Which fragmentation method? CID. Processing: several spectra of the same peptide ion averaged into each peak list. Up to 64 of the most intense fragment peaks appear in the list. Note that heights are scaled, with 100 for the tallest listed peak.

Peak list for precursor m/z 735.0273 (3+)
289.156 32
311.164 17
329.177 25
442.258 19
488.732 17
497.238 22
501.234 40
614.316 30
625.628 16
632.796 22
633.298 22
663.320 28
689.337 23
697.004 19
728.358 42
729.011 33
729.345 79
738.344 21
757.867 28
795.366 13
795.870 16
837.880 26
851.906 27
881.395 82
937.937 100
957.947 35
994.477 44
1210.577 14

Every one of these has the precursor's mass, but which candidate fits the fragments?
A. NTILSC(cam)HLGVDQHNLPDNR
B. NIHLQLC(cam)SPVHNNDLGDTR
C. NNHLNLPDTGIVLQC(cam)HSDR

Option: A; peptide: NTILSC(cam)HLGVDQHNLPDNR.

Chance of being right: 0.99
Peak labels: 937.94 [y16^2+], 881.40 [y15^2+], 729.35 [precursor-NH3^3+], 994.48 [y17^2+], 728.36 [y6], 501.23 [y4], 957.95 [b17^2+], 729.01 [precursor-H2O^3+], 289.16 [y2], 614.32 [y5], 663.32 [y17^3+], 757.87 [y13^2+], 851.91 [b15^2+], 837.88 [y14^2+], 329.18 [b3], 633.30 [y11^2+ isotope], 632.80 [y11^2+], 497.24 [y8^2+], 738.34 [b13^2+], 442.26 [b4], 697.00 [y18^3+], 311.16 [b3-H2O], 625.63 [y16^3+], 795.87 [b14^2+ isotope], 1210.58 [b11], 795.37 [b14^2+]